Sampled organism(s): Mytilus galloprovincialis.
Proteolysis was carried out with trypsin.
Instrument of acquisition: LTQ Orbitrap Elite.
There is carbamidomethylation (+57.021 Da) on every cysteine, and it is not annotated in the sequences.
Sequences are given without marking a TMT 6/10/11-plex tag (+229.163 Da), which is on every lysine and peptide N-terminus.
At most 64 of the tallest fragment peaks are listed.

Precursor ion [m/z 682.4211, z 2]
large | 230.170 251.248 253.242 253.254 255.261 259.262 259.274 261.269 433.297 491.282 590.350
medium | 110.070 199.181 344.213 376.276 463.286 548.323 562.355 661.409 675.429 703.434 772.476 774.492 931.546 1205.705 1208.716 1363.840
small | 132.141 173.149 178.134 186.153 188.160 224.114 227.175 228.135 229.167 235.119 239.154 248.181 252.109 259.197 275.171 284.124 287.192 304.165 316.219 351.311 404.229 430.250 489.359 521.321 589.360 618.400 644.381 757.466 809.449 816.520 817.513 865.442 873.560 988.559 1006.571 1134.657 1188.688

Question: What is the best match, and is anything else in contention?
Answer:
  GGFVLIDGK - 0.99

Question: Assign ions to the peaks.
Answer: whole tag (230.170), b4 (590.350), b3 (491.282), y2 (433.297), b5 (703.434), a3 (463.286), a4 (562.355), b7 (931.546), y3 (548.323), b2 (344.213), y1 (376.276), prec (1363.840), y4 (661.409), y5 (774.492), b1 (287.192), a2 (316.219), b6 (816.520), y6 (873.560), y4-NH3 (644.381), a1 (259.197), GFV internal (304.165), b8 (988.559), y5-NH3 (757.466)